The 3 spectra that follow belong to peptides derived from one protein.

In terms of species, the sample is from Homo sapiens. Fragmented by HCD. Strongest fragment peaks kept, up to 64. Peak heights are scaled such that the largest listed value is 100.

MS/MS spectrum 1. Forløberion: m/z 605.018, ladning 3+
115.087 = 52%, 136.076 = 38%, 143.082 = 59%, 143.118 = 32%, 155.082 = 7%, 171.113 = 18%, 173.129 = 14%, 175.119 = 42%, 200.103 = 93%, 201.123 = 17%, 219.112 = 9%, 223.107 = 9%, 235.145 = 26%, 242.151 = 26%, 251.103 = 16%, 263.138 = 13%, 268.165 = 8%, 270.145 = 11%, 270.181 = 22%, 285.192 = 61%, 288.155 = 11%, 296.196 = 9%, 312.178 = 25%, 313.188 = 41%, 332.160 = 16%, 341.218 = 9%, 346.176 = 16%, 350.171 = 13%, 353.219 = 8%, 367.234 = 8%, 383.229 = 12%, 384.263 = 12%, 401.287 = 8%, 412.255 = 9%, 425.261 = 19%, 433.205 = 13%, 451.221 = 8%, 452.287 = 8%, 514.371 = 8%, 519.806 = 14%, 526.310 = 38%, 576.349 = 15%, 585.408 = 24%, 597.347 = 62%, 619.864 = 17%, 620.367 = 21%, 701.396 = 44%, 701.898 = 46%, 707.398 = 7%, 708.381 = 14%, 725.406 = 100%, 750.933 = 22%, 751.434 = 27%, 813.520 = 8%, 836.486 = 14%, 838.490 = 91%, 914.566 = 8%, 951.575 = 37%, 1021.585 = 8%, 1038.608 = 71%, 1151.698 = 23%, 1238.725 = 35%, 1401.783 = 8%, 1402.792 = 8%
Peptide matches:
  AAGLVYSLSLLQATLHR: 0.99
Matched peaks: y6 = 725.406, b3 = 200.103, y7 = 838.490, y9 = 1038.608, y5 = 597.347, a4 = 285.192, b2 = 143.082, a2 = 115.087, y12^2 iso1 = 701.898, y12^2 = 701.396, y1 = 175.119, b4 = 313.188, Imm-Y = 136.076, y4 = 526.310, y8 = 951.575, y11 = 1238.725, GL-CO internal = 143.118, y13^2 iso1 = 751.434, VY-CO internal = 235.145, LQ internal = 242.151, y2 = 312.178, y10 = 1151.698, GLV internal = 270.181, y13^2 = 750.933, y11^2 iso1 = 620.367, y3 = 425.261, GL internal = 171.113, y11^2 = 619.864, SL internal = 201.123, YS internal = 251.103, VYS-H2O internal = 332.160, y10^2 = 576.349, y6-NH3 = 708.381, SL-CO internal = 173.129, y9^2 = 519.806, VY internal = 263.138, VYS internal = 350.171, a5 = 384.263, SLS-H2O internal = 270.145, SLS internal = 288.155, YS-CO internal = 223.107, b5 = 412.255, AGLV internal = 341.218, y12 iso1 = 1402.792, y12 = 1401.783, YSLS internal = 451.221, y9-NH3 = 1021.585, y6-H2O = 707.398
Probable co-eluting peptide: AFLQGGQEATDIALLLR, charge 3, m/z 606.00; its peaks: b2 = 219.112, y3 = 401.287, y4 = 514.371, y5 = 585.408, y7 = 813.520, y8 = 914.566

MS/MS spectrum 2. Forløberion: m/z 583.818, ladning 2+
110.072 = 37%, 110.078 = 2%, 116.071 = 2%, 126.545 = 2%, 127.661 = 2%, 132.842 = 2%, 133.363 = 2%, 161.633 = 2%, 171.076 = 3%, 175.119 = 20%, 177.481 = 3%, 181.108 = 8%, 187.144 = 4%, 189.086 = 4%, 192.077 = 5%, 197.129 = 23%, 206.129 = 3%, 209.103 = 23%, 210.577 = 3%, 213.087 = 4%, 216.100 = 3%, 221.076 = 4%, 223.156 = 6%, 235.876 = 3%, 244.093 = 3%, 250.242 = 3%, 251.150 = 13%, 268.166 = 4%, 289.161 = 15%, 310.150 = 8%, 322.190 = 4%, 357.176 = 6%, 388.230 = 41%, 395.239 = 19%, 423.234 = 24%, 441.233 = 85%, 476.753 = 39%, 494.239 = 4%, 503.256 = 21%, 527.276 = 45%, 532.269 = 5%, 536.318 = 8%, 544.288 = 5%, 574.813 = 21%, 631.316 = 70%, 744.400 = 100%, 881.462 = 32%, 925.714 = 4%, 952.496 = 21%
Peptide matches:
  LTAHLQDVNR: 0.99
Matched peaks: y6 = 744.400, y7^2 = 441.233, y5 = 631.316, y9^2 = 527.276, y3 = 388.230, y8^2 = 476.753, Imm-H = 110.072, y7 = 881.462, b4 = 423.234, b2-H2O = 197.129, AH internal = 209.103, y8 = 952.496, y4 = 503.256, prec-H2O^2 = 574.813, y1 = 175.119, a4 = 395.239, y2 = 289.161, HL internal = 251.150, TAH internal = 310.150, b5 = 536.318, AH-CO internal = 181.108, HL-CO internal = 223.156, LQD internal = 357.176, HLQD internal = 494.239, a2 = 187.144, AHL internal = 322.190, b3-H2O = 268.166, QD internal = 244.093, QD-CO internal = 216.100

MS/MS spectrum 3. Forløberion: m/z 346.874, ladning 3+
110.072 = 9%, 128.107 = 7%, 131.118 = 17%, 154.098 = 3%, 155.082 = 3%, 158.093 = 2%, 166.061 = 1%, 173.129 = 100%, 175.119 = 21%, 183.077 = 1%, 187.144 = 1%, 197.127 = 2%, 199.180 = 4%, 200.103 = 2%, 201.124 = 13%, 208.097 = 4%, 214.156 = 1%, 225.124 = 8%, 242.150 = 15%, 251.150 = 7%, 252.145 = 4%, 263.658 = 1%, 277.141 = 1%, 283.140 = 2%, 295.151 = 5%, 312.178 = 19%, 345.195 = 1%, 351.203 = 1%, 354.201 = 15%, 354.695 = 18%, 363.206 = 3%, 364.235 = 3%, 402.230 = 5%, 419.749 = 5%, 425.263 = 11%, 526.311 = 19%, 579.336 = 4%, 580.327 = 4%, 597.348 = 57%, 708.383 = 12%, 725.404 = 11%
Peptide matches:
  SLLQATLHR: 0.99
Matched peaks: a2 = 173.129, y5 = 597.348, y1 = 175.119, y2 = 312.178, y4 = 526.311, y6-NH3^2 = 354.695, y6-H2O^2 = 354.201, LQ internal = 242.150, b2 = 201.124, y6-NH3 = 708.383, y3 = 425.263, y6 = 725.404, Imm-H = 110.072, LH internal = 251.150, y7^2 = 419.749, y2-NH3 = 295.151, y5-H2O = 579.336, y6^2 = 363.206, y1-NH3 = 158.093, QA internal = 200.103, y4^2 = 263.658, LQ-CO internal = 214.156

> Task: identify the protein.
Dynactin subunit 1 (DCTN1, Q14203).

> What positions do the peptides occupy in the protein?
LTAHLQDVNR (523-532), AAGLVYSLSLLQATLHR (653-669), SLLQATLHR (661-669).

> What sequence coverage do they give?
Of 1278 residues, they cover 27 (2%).